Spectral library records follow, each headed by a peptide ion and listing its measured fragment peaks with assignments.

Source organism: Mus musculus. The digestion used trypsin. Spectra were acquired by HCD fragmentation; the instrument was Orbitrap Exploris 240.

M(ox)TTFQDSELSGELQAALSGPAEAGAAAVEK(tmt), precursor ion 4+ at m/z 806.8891
505.310:100 [y2]
604.376:74 [y3]
675.411:61 [y4]
376.270:58 [y1]
746.447:41 [y5]
230.166:37 [tag ion]
874.503:36 [y7]
120.079:28 [imm F]
945.539:26 [y8]
473.320:26
249.086:22 [b2]
136.074:20
970.525:19
956.348:17 [b8]
298.135:16 [internal PAE]
817.482:16 [y6]
274.099:15 [internal SGE]
242.146:14 [internal LQ]
200.100:13 [internal QA]
728.397:13
169.095:12 [internal PA]
369.171:10 [internal PAEA]
1342.524:10 [b12]
187.068:10 [internal GE]
155.079:10 [internal GP]
424.176:9
740.278:9 [b6]
226.115:8 [internal GPA]
242.110:8 [internal SGP]
1074.581:8 [y9]
938.339:8 [b8-H2O]
271.136:8 [internal QAA]
355.155:8 [internal GPAE]
633.368:8
1069.434:7 [b9]
748.390:7
487.300:7 [y2-H2O]
201.120:7 [internal LS]
796.156:7
495.210:7
1017.851:7
141.100:6 [internal PA-CO]
243.130:6 [internal EL]
763.891:6
228.107:6
625.255:6 [b5]
1117.590:6
479.187:6 [b4-H2O]
292.125:6
587.829:6
795.908:6
552.233:6
332.122:6 [b3-H2O]
820.433:6
795.656:6
497.226:5 [internal PAEAGA]
115.085:5
1156.462:5 [b10]
110.070:5
1157.914:5
258.104:5 [internal EAG]
387.181:5 [internal ELSG]
248.177:5
809.299:5 [b7-H2O]
How sure: 0.99

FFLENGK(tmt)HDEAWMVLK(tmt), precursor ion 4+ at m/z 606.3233
489.352:100 [y2]
376.270:79 [y1]
120.079:75 [imm F]
588.418:40 [y3]
159.089:32 [imm W]
267.145:25 [a2]
230.166:25 [tag ion]
759.370:23 [b11(2+)]
645.320:20
723.851:19 [b10(2+)]
295.140:17 [b2]
659.331:14 [b9(2+)]
744.390:14
612.305:13
530.296:12
110.070:12 [imm H]
630.393:10
576.787:10
119.992:9
719.456:9 [y4]
779.373:9
517.309:8
731.436:8
1092.563:8
910.443:8
691.345:8
512.267:7
802.472:7
838.409:7
713.424:7
455.726:7
685.838:6
248.177:6
745.372:6
857.471:6
175.116:6
228.104:6
962.497:6
750.399:5
136.074:5
555.762:5
749.392:5
133.041:5
705.843:5
491.244:5
871.495:5
781.402:5
830.412:4
203.118:4
650.820:4 [b9-NH3(2+)]
750.858:4 [b11-NH3(2+)]
233.161:4
520.245:4
650.319:4
954.492:4
185.162:4
559.277:4
546.760:4
511.239:4
953.489:4
132.079:3
169.131:3
488.350:3
243.130:3 [internal LE]
How sure: 0.99